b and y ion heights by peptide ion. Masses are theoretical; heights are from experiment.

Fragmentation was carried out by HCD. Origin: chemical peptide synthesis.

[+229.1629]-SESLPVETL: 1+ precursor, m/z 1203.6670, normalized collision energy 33
132.10 <10> <y1>
233.15 <10> <y2>
317.20 <70> <b1>
362.19 <20> <y3>
446.24 <250> <b2>
533.28 <840> <b3>
558.31 <120> <y5>
646.36 <1000> <b4>
671.40 <20> <y6>
743.41 <120> <b5>
842.48 <170> <b6>
971.52 <170> <b7>
1072.57 <50> <b8>

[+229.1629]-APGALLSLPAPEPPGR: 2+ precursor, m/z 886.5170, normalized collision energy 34
175.12 <50> <y1>
232.14 <10> <y2>
301.21 <990> <b1>
329.19 <30> <y3>
398.26 <20> <b2>
426.25 <1000> <y4>
455.28 <50> <b3>
526.32 <130> <b4>
639.40 <160> <b5>
652.34 <100> <y6>
723.38 <30> <y7>
736.42 <80> <y15²⁺>
752.49 <150> <b6>
820.43 <480> <y8>
839.52 <190> <b7>
933.52 <80> <y9>
952.60 <240> <b8>
1020.55 <150> <y10>
1120.69 <70> <b10>
1133.63 <110> <y11>
1246.72 <60> <y12>
1317.75 <20> <y13>
1346.79 <140> <b12>
1374.77 <40> <y14>
1471.83 <470> <y15>
1597.92 <10> <b15>

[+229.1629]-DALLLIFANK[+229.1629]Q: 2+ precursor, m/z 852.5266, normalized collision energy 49
345.20 <920> <b1>
416.23 <1000> <b2>
504.33 <60> <y2>
529.32 <950> <b3>
618.38 <50> <y3>
642.40 <610> <b4>
689.41 <40> <y4>
755.49 <220> <b5>
836.48 <20> <y5>
868.57 <50> <b6>
1015.64 <10> <b7>

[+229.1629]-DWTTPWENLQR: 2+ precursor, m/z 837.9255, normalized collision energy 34
175.12 <476> <y1>
303.18 <95> <y2>
345.20 <1000> <b1>
416.26 <95> <y3>
530.30 <381> <y4>
531.28 <286> <b2>
632.32 <333> <b3>
733.37 <571> <b4>
942.48 <381> <y7>
1016.50 <95> <b6>
1043.53 <95> <y8>
1144.57 <143> <y9>
1145.55 <143> <b7>
1259.59 <48> <b8>
1330.65 <190> <y10>

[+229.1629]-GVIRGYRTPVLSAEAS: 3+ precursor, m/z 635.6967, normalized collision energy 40
106.05 <1000> <y1>
177.09 <900> <y2>
287.19 <100> <b1>
306.13 <50> <y3>
328.23 <400> <b4²⁺>
356.74 <50> <b5²⁺>
386.26 <350> <b2>
438.27 <75> <b6²⁺>
499.34 <175> <b3>
516.32 <200> <b7²⁺>
566.84 <50> <b8²⁺>
615.37 <125> <b9²⁺>
655.45 <50> <b4>
664.90 <275> <b10²⁺>
721.45 <225> <b11²⁺>
764.96 <500> <b12²⁺>
800.48 <350> <b13²⁺>
865.00 <425> <b14²⁺>
1250.64 <25> <y12>

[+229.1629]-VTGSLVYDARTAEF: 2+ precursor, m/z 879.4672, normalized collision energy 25
329.24 <180> <b1>
430.29 <60> <b2>
487.31 <20> <b3>
574.34 <40> <b4>
623.31 <10> <y5>
646.36 <90> <b10²⁺>
687.42 <70> <b5>
694.35 <1000> <y6>
696.89 <30> <b11²⁺>
732.41 <50> <b12²⁺>
786.49 <110> <b6>
796.93 <330> <b13²⁺>
809.38 <20> <y7>
949.56 <40> <b7>
972.44 <40> <y8>
1064.58 <670> <b8>
1071.51 <30> <y9>
1135.62 <20> <b9>
1184.59 <20> <y10>
1271.63 <20> <y11>
1328.65 <30> <y12>
1429.70 <100> <y13>

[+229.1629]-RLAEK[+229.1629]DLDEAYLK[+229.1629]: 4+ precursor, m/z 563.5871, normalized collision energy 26
245.18 <60> <y2²⁺>
326.72 <70> <y3²⁺>
350.22 <20> <b4²⁺>
352.90 <10> <b5³⁺>
376.28 <630> <y1>
391.24 <730> <b6³⁺>
428.94 <40> <b7³⁺>
467.28 <1000> <b8³⁺>
489.36 <640> <y2>
510.30 <430> <b9³⁺>
533.98 <680> <b10³⁺>
586.36 <40> <b6²⁺>
588.33 <910> <b11³⁺>
626.02 <380> <b12³⁺>
642.91 <10> <b7²⁺>
652.42 <310> <y3>
700.42 <120> <b8²⁺>
723.46 <100> <y4>
764.94 <150> <b9²⁺>
776.95 <20> <y9²⁺>
800.46 <400> <b10²⁺>
852.50 <270> <y5>
881.99 <190> <b11²⁺>
967.53 <20> <y6>
1080.61 <160> <y7>

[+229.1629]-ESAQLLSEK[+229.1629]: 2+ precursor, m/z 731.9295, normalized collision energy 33
359.21 <860> <b1>
376.28 <1000> <y1>
446.24 <430> <b2>
505.32 <340> <y2>
517.28 <450> <b3>
592.35 <960> <y3>
645.34 <890> <b4>
705.43 <670> <y4>
758.42 <820> <b5>
818.52 <410> <y5>
871.51 <530> <b6>
946.58 <230> <y6>
958.54 <160> <b7>
1017.61 <150> <y7>
1087.58 <170> <b8>
1104.65 <350> <y8>